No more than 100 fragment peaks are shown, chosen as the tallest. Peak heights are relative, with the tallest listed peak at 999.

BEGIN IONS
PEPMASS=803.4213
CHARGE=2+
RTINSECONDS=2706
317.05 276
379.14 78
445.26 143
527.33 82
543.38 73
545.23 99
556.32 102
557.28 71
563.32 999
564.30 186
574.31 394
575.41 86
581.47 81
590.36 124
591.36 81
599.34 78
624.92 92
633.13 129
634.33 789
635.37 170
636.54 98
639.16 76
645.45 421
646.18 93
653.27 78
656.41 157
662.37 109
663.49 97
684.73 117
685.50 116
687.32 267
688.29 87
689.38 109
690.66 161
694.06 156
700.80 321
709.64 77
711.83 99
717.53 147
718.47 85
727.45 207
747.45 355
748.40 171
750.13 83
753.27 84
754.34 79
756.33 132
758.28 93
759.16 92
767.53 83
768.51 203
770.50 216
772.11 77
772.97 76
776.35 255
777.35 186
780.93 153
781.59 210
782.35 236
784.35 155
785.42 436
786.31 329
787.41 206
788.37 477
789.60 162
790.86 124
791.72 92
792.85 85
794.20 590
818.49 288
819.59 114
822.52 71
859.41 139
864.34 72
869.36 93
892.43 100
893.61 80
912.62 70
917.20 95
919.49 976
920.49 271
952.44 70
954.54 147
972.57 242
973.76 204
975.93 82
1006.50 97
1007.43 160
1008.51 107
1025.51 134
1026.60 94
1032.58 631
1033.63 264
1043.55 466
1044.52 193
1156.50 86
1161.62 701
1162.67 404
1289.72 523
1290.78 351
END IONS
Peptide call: [+57.0215]-MQKEITALAPSTMK
Confidence: 85%
Other contenders: M[+57.0215]QKEITALAPSTMK (5%)
Elemental formula: C68H120N18O22S2
Mass error: +0.9 ppm
Explained intensity: 59%
Bond coverage: 10 of 13
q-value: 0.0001
Measured neutral mass: 1604.828 Da
Peak labels (top candidate): 379.14 y3 +TMK | 563.32 y5 +PS | 634.33 y6 +A | 747.45 y7 +L | 818.49 y8 +A | 919.49 y9 +T | 1032.58 y10 +I | 1161.62 y11 +E | 581.47 y11++ | 1289.72 y12 +K | 645.45 y12++ | 709.64 y13++ +Q | 317.05 b2 +[+57.0215]-MQ | 445.26 b3 +K | 574.31 b4 +E | 687.32 b5 +I | 788.37 b6 +T | 859.41 b7 +A | 972.57 b8 +L | 1043.55 b9 +A | 556.32 b4-H2O | 954.54 b8-H2O | 1025.51 b9-H2O | 794.20 p-H2O++ | 564.30 y5 isotope | 575.41 b4 isotope | 635.37 y6 isotope | 688.29 b5 isotope | 748.40 y7 isotope | 819.59 y8 isotope | 920.49 y9 isotope | 1026.60 b9-H2O isotope | 1033.63 y10 isotope | 1044.52 b9 isotope | 1162.67 y11 isotope | 1290.78 y12 isotope

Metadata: The sample was obtained from Mus musculus. Conditions of this sample: strain: C57BL/6J; material: soleus muscle; treatment: hindlimb unloading. Protease used: trypsin. Source instrument: LTQ Orbitrap Elite. Fragment m/z values are accurate only to about 0.5.